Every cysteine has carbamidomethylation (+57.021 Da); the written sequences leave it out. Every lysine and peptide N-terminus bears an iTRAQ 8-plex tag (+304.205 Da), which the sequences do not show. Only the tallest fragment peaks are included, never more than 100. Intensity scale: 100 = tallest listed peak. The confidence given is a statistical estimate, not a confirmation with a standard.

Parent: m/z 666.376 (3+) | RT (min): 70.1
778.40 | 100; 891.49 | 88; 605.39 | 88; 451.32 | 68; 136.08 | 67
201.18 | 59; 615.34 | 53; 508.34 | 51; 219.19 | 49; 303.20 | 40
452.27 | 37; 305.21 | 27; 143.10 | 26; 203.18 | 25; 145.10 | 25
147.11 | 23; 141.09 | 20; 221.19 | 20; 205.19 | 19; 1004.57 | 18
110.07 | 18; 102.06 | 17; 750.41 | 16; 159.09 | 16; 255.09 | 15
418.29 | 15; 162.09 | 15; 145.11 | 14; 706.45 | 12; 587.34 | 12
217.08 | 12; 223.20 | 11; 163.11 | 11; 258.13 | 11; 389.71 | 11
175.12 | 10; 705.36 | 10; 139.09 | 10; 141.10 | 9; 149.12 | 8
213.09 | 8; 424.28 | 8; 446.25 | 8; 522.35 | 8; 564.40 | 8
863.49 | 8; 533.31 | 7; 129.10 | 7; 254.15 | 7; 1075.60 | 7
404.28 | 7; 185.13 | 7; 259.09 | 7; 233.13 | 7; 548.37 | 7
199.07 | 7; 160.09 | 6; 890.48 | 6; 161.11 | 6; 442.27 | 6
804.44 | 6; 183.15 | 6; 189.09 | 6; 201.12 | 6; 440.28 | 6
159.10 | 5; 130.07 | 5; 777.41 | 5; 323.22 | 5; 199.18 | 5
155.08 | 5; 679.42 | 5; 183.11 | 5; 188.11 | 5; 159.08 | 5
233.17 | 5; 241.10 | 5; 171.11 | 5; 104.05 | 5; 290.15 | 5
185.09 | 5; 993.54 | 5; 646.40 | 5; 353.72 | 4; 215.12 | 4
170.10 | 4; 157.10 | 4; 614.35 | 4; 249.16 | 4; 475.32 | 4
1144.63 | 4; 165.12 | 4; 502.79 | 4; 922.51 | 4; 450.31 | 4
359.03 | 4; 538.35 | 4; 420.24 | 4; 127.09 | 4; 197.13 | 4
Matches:
- FYYLIASETPGK 99%
Formula: C81[13C]14H145N19[15N]2O25 | Calculated monoisotopic mass: 1996.1131 Da | Bonds covered: 9 of 11 | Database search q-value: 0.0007 | Source protein: Kallistatin (SERPINA4, P29622) | Protein positions: 62-73 | Observed mass: 1996.106 Da | Order not fixed by the main ion series: F1-Y2, S7-E8
Peak identities: 451.32 -> y1+, 508.34 -> y2+, 605.39 -> y3+, 303.20 -> y3++, 353.72 -> y4++, 922.51 -> y6+, 993.54 -> y7+, 615.34 -> b2+, 778.40 -> b3+, 891.49 -> b4+, 1004.57 -> b5+, 1075.60 -> b6+, 1144.63 -> b7-H2O+, 424.28 -> a1+, 587.34 -> a2+, 750.41 -> a3+, 863.49 -> a4+, 127.09 -> int(PG-CO), 155.08 -> int(PG), 159.08 -> int(AS), 185.13 -> int(IA), 189.09 -> int(SE-CO), 199.07 -> int(SE-H2O), 217.08 -> int(SE), 102.06 -> imm E, 136.08 -> imm Y, 305.21 -> tag ion

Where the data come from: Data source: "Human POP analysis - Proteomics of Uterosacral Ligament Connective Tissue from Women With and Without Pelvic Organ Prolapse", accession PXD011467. Sample species: Homo sapiens. The study looks for proteins that differ in uterosacral ligament connective tissue between women with pelvic organ prolapse and control women. Tissue from four prolapse patients and four controls was labelled with iTRAQ, and the labelled samples were pooled and analysed together; candidates were checked by western blot. Conditions of this sample: material: uterosacral ligament connective tissue. Proteins were digested with trypsin. Acquired on Q Exactive.